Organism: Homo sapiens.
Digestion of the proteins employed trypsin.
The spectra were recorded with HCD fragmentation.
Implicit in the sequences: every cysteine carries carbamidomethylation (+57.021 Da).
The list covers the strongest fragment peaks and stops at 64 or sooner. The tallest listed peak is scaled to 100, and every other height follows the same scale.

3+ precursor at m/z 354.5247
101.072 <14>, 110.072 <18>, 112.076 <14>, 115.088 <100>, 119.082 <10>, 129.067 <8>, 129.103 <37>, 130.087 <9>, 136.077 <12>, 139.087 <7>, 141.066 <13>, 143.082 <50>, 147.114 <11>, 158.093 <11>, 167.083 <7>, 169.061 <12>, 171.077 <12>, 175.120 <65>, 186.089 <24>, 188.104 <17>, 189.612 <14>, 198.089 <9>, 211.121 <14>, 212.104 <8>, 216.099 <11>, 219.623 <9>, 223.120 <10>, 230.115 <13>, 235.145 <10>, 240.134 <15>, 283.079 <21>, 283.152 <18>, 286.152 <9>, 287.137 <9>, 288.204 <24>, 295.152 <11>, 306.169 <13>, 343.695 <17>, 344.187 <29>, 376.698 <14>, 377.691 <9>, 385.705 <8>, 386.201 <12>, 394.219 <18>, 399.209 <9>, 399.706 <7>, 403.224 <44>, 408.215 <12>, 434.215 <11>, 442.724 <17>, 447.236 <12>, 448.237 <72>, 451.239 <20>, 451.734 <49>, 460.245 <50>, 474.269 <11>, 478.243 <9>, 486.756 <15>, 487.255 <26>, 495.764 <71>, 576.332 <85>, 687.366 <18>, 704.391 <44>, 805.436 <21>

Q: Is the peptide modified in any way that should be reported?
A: Negative.

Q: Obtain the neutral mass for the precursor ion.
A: By the relation M = (m/z − 1.00728) × 3, M is 1060.552 Da.

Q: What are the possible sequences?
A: AANTQKCIR
Match probability: 99%
Other possibilities: -

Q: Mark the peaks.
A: 115.088 [a2]; 576.332 [y4]; 448.237 [y3]; 495.764 [y8++]; 175.120 [y1]; 143.082 [b2]; 460.245 [y7++]; 451.734 [y7-NH3++]; 704.391 [y5]; 403.224 [y6++]; 344.187 [y5-NH3++]; 487.255 [y8-NH3++]; 186.089 [internal AN]; 288.204 [y2]; 805.436 [y6]; 451.239 [y7-H2O++]; 687.366 [y5-NH3]; 394.219 [y6-H2O++]; 188.104 [internal NT-CO]; 486.756 [y8-H2O++]; 101.072 [imm Q]; 230.115 [internal TQ]; 158.093 [y1-NH3]; 216.099 [internal NT]; 198.089 [internal NT-H2O]; 287.137 [internal ANT]; 212.104 [internal TQ-H2O]

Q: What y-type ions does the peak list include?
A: y1, y2, y3, y4, y5, y6, y7 and y8.

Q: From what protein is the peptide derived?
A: Alanine--tRNA ligase, cytoplasmic (AARS1, P49588), residues 69 to 77.

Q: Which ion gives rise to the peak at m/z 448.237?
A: The annotation at m/z 448.237 is y3, which stands for the last 3 residues (CIR), charge 1+.

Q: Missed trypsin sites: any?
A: The chain stayed uncut after K6, which makes 1.